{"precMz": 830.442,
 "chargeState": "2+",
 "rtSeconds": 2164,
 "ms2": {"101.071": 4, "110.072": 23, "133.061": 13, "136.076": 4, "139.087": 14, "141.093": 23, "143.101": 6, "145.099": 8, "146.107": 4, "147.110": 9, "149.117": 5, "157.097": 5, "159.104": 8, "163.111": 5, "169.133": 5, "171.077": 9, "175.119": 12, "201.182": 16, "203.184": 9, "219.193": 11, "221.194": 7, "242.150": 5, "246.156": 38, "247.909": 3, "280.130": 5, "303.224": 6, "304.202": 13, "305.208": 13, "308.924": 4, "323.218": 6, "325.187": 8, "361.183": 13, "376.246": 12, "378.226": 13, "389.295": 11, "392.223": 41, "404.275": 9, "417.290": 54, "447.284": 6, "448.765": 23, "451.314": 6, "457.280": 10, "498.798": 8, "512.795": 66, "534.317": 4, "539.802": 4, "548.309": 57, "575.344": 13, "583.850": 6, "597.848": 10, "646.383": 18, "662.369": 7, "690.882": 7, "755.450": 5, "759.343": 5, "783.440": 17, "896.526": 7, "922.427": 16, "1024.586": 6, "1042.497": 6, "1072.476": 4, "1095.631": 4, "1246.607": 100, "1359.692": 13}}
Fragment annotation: 133.061 is y1; 280.130 is y2; 376.246 is b1; 447.284 is b2; 575.344 is b3; 646.383 is b4; 783.440 is b5; 896.526 is b6; 448.765 is b6²⁺; 1024.586 is b7; 512.795 is b7²⁺; 1095.631 is b8; 548.309 is b8²⁺; 597.848 is b9²⁺; 662.369 is b10²⁺; 690.882 is b11²⁺; 539.802 is b8-NH3²⁺; 755.450 is a5; 101.071 is imm. Q; 110.072 is imm. H
Hits:
#1 [+304.2054]-AAQAHLQAVEGFN | very strong
PTMs: an iTRAQ 8-plex tag on the N-terminus
Formula: C66[13C]7H114N21[15N]O22
Theoretical neutral mass: 1658.8683 Da
Bonds covered: 12 of 12
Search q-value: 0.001
Protein: Beta-thymosin 3 (C7M84_021315, A0A423U8V3)
Position in protein: 455-467
Species: Penaeus vannamei
Precursor neutral mass: 1658.869 Da

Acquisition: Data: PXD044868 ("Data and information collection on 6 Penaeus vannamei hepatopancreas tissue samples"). The specimen is from Penaeus vannamei. The sample: material: hepatopancreas; treatment: white spot syndrome virus infection; time: 12 h post infection. Peptides were generated by digestion with trypsin. Instrument of acquisition: Q Exactive HF.